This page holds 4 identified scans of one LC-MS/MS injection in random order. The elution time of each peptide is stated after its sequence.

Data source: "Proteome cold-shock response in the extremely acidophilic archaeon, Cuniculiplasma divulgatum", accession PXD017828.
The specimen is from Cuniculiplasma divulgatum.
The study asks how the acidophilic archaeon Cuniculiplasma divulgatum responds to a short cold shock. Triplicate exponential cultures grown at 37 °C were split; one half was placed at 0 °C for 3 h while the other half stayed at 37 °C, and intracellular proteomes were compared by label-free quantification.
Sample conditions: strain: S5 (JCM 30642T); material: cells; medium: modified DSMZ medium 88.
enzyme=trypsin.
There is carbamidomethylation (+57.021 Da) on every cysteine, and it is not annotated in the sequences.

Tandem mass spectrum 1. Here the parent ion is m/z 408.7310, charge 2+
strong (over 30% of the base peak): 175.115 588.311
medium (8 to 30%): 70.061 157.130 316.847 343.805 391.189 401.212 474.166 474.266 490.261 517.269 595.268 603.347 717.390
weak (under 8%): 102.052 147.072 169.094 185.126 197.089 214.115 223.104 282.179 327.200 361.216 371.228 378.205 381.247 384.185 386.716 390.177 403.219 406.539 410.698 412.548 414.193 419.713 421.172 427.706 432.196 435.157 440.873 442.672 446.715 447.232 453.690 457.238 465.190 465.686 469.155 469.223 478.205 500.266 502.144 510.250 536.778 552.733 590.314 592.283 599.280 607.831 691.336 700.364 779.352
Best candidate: VNLVESR 0.99
Interpreted peaks:
ion	m/z
y1	175.115
b2-NH3	197.089
b2	214.115
b3	327.200
y3	391.189
y4	490.261
y5	603.347
y6-NH3	700.364
y6	717.390
RT (min): 37.0

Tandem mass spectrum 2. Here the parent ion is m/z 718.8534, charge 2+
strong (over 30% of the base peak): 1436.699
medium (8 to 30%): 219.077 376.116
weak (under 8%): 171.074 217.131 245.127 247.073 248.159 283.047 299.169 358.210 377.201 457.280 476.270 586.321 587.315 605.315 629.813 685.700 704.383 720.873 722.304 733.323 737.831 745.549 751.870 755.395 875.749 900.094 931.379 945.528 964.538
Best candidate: DMEPFLVEVETK 0.99
Interpreted peaks:
ion	m/z
a2	219.077
b2	247.073
y2	248.159
internal-PFL	358.210
b3	376.116
y3	377.201
internal-PFLV	457.280
y4	476.270
internal-PFLVE	586.321
y5-H2O	587.315
y5	605.315
y6	704.383
b6	733.323
y8	964.538
precursor	1436.699
RT (min): 64.9

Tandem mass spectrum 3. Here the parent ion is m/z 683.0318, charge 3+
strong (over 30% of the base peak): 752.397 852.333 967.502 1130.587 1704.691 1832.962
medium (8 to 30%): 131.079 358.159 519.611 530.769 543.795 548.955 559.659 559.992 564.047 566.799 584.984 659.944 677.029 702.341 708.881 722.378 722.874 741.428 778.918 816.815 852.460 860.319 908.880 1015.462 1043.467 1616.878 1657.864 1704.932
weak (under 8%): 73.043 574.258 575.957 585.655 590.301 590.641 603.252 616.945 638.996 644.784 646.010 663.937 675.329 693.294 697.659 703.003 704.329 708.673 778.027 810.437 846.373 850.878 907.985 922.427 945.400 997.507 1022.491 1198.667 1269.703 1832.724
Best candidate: ITESLSFASNQKPENLLR 0.99
Interpreted peaks:
ion	m/z
precursor-H2O+++	677.029
y12++	708.881
y6	741.428
y13++	752.397
y15++	852.460
y16-H2O++	907.985
y17++	967.502
y10	1198.667
y11	1269.703
y14	1616.878
y16	1832.962
RT (min): 56.7

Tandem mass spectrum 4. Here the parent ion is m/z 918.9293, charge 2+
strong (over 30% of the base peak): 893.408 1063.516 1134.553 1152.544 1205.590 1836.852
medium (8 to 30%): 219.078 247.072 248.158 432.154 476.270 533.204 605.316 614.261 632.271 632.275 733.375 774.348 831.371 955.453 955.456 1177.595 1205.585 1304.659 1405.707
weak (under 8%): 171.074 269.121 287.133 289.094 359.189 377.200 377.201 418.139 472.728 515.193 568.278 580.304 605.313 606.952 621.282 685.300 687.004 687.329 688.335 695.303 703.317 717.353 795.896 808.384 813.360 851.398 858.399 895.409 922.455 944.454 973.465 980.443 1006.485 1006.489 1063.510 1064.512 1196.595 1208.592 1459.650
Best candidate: DMGQTVAAGLCQEVETK 0.99
Interpreted peaks:
ion	m/z
a2	219.078
b2	247.072
y2	248.158
y3-H2O	359.189
y3	377.201
internal-CQE	418.139
b4	432.154
y4	476.270
b5-H2O	515.193
b5	533.204
y5	605.313
b6-H2O	614.261
b6	632.271
b7-H2O	685.300
b7	703.317
y6	733.375
b8	774.348
y15++	795.896
b9-H2O	813.360
b9	831.371
y7	893.408
b10	944.454
y8	1006.489
y9	1063.510
y9 13C	1064.512
y10	1134.553
y11	1205.585
y12	1304.659
y13	1405.707
precursor	1836.852
RT (min): 57.4